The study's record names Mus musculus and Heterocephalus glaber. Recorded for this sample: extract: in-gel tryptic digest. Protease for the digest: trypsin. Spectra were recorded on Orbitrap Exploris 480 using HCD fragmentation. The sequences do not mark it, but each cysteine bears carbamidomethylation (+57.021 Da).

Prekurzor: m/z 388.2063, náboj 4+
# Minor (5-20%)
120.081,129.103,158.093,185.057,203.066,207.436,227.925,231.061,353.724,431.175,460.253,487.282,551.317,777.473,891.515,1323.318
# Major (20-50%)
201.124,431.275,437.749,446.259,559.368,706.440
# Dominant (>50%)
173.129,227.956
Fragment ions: y3 +QRK = 431.28 | y4 +K = 559.37 | y5 +F = 706.44 | y5²⁺ = 353.72 | y6 +A = 777.47 | y7 +N = 891.52 | y7²⁺ = 446.26 | b2 +SL = 201.12 | b4 +DD = 431.18 | y1-H2O = 129.10 | y7-NH3²⁺ = 437.75 | y8-NH3²⁺ = 487.28 | y9-H2O²⁺ = 551.32 | a2 = 173.13 | DD-CO internal = 203.07 | DD internal = 231.06 | imm. F = 120.08
Peptide candidates:
#1 SLDDEVNAFKQRK (very strong)
PTMs: none
Molecular formula: C66H108N20O23
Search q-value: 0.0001
Residues whose order the peaks leave open: S1-L2, E5-V6, Q11-K13